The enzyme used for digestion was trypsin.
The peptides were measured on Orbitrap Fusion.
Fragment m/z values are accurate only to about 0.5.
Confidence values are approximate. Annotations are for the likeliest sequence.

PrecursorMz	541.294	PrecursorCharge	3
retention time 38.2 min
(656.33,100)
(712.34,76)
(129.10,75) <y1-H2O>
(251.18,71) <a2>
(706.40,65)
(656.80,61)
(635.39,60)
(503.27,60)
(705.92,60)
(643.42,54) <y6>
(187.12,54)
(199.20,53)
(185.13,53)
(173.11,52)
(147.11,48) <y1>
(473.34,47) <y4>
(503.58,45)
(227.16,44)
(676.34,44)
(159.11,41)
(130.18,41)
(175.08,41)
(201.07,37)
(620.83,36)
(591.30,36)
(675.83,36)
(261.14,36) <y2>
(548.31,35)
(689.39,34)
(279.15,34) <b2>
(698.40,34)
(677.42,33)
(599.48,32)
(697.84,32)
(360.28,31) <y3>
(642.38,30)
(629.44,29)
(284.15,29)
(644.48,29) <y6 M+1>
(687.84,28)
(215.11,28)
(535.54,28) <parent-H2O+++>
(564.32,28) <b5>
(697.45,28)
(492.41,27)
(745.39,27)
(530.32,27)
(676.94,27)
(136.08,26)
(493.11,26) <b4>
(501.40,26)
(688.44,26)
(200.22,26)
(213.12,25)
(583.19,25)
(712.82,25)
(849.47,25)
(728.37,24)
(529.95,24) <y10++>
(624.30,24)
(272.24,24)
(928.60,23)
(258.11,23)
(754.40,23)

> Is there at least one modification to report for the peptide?
The answer is no.

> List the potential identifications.
MFVDALSNTGLIVNK
Certainty: 99%

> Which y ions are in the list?
y1, y2, y3, y4, y6 and y10.

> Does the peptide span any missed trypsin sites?
Missed sites: 0.

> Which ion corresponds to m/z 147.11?
Peak m/z 147.11 -> y1: the last residue (K), charge 1+.

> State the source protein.
Fructose-1,6-bisphosphate aldolase/phosphatase (fbp, A9A3J9), residues 146 to 160.